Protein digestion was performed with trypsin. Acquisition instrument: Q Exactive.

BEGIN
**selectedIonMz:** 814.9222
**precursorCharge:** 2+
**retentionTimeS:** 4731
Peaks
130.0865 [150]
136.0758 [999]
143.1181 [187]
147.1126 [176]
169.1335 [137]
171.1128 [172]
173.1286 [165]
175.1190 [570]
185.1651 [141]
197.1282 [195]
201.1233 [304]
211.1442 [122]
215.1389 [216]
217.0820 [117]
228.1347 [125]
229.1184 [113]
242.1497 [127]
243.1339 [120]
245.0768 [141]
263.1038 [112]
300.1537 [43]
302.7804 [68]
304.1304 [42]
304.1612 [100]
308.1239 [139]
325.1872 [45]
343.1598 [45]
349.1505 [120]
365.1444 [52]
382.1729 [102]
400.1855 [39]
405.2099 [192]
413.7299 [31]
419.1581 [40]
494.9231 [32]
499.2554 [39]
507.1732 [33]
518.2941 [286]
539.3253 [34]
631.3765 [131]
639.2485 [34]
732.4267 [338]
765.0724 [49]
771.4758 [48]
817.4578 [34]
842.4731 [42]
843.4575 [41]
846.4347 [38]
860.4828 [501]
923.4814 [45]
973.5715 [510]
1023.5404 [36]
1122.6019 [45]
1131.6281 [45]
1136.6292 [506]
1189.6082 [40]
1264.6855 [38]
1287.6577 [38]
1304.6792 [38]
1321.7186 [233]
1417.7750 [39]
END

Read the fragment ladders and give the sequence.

The 2+ precursor ion, m/z 814.9222, has neutral mass 1627.830 Da.

Reading from the C-terminal end, the y series starts at water plus a proton (19.018):
y1 175.1190: +156.1012 = R
y2 304.1612: +129.0422 = E
y3 405.2099: +101.0487 = T
y4 518.2941: +113.0842 = L/I
y5 631.3765: +113.0824 = L/I
y6 732.4267: +101.0502 = T
y7 860.4828: +128.0561 = Q
y8 973.5715: +113.0887 = L/I
y9 1136.6292: +163.0577 = Y
y10 1264.6855: +128.0563 = Q
y11 1321.7186: +57.0331 = G
Interval from the last y ion to the full peptide (MH+): 307.12 = a gap that fits C(+57.02) + F (order open)

b ladder as read from the N-terminus, with a proton (1.007) as the base:
b? 308.1239: +307.1166 = a gap that fits C(+57.02) + F (order open)
b? 365.1444: +57.0205 = G

Combined: <307.1166>GQYLQTLLTER. These steps give only the mass of each gap. Each L may be isoleucine.

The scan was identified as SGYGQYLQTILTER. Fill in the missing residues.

SGY accounts for the 307.1166 gap (calc. 307.117).
Calculated mass 1627.821 Da; observed 1627.830 Da.

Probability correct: 0.99
Fragment annotation: y_1 175.1190, y_2 304.1612, y_3 405.2099, y_4 518.2941, y_5 631.3765, y_6 732.4267, y_7 860.4828, y_8 973.5715, y_9 1136.6292, y_10 1264.6855, y_11 1321.7186, b_3 308.1239, b_4 365.1444, y_7-H2O 842.4731, y_7-NH3 843.4575, y_11-NH3 1304.6792, b_6-NH3 639.2485, TI-H2O internal 197.1282, TI internal 215.1389, LQ internal 242.1497, YGQ internal 349.1505, imm. Y 136.0758